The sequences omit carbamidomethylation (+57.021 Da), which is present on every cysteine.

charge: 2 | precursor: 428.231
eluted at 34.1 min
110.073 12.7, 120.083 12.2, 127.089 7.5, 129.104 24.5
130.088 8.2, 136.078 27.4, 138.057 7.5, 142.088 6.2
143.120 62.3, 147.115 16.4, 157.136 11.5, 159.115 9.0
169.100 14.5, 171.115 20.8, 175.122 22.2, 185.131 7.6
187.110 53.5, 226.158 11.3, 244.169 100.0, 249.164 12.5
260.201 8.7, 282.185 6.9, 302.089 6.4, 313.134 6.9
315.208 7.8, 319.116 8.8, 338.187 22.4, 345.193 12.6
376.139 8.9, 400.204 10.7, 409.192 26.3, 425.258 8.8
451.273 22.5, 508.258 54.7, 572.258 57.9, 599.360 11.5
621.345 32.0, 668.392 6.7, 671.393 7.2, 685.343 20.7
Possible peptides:
1. GLIYSM[Oxidation]R (0.99)
Modifications: oxidation on M6; Calculated monoisotopic mass: 854.4320 Da; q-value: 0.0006; Measured neutral mass: 854.447 Da
Assignments: 143.120 [a2] | 572.258 [y4] | 508.258 [y4-CH4SO] | 621.345 [y5-CH4SO] | 136.078 [imm(Y)] | 409.192 [y3] | 175.122 [y1] | 171.115 [b2] | 685.343 [y5] | 345.193 [y3-CH4SO]

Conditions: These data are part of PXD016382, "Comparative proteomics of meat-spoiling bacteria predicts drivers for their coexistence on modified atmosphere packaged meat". Conditions of this sample: material: bacterial cells; medium: meat simulation medium; time: exponential growth phase. Proteins were digested with trypsin. Mass spectrometer Q Exactive HF-X, fragmentation HCD.